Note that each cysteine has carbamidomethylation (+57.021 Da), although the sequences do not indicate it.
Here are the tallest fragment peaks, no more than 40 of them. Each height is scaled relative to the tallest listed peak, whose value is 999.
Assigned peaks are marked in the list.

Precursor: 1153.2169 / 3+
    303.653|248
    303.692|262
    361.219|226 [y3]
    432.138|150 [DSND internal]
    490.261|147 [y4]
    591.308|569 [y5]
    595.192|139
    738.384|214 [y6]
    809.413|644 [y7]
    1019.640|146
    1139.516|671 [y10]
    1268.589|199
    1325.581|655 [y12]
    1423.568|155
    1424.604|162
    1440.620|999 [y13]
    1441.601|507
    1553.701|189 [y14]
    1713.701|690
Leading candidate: QNLDKLIVLYDSNDICLDGETNDAFTESVR
Estimated probability: 90%
Chemical formula: C147H233N39O55S
Error: -1.9 ppm
Cleavages seen: 9 of 29
Stretches of unproven order: Q1-C16, G19-E20, T21-D23, S28-R30

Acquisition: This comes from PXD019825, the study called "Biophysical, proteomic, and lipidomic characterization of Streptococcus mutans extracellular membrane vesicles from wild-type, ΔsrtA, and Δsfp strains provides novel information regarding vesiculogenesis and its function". The sample was prepared from Streptococcus mutans serotype C. Recorded for this sample: material: cytoplasmic membrane; medium: Terleckyj defined medium; genotype: wild type. The sample was digested using trypsin. Source instrument: Q Exactive HF.